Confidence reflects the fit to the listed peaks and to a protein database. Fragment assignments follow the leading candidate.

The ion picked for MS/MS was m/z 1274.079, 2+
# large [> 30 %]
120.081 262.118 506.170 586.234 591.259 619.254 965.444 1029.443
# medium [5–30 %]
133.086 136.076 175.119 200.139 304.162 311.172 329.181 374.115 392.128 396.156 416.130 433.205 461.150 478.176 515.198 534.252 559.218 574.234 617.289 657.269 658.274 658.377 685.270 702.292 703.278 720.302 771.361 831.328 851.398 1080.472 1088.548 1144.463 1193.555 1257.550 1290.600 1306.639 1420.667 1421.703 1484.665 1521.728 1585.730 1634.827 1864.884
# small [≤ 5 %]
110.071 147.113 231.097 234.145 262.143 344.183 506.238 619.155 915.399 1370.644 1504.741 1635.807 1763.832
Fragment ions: 175.12 -> y1 +R; 304.16 -> y2 +E; 433.21 -> y3 +E; 534.25 -> y4 +T; 915.40 -> y7 +PHM(+15.99); 1029.44 -> y9 +GG; 1144.46 -> y10 +D; 1257.55 -> y11 +L; 1370.64 -> y12 +L; 1585.73 -> y14 +TN; 392.13 -> b3 +C(+39.99)TF; 506.17 -> b4 +N; 619.25 -> b5 +I; 720.30 -> b6 +T; 1290.60 -> b11; 617.29 -> y5-CH4SO; 851.40 -> y7-CH4SO; 965.44 -> y9-CH4SO; 1080.47 -> y10-CH4SO; 1193.56 -> y11-CH4SO; 1306.64 -> y12-CH4SO; 1521.73 -> y14-CH4SO; 374.12 -> b3-H2O; 702.29 -> b6-H2O; 703.28 -> b6-NH3; 831.33 -> b7-H2O; 478.18 -> a4; 591.26 -> a5; 231.10 -> internal TE; 262.12 -> internal FN; 311.17 -> internal NIT-H2O; 329.18 -> internal NIT; 344.18 -> internal ITE; 110.07 -> imm(H); 120.08 -> imm(F)
Best match: C(+39.99)TFNITELTNLLDGGPHM(+15.99)TEER (fair, 70%)
Precursor neutral mass: 2546.143 Da

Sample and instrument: The study covers Spodoptera frugiperda and Trichoplusia ni. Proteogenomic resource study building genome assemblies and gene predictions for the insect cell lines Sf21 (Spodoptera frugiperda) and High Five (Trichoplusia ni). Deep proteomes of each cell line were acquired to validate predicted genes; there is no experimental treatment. Sample conditions: strain: Sf21; material: cells; extract: tryptic peptides, high pH reversed-phase prefractionated; method: MaxQuant Andromeda peak list, HCD FTMS. The digesting enzyme was trypsin. Fragments with a clear isotope pattern were recalculated as singly charged ions.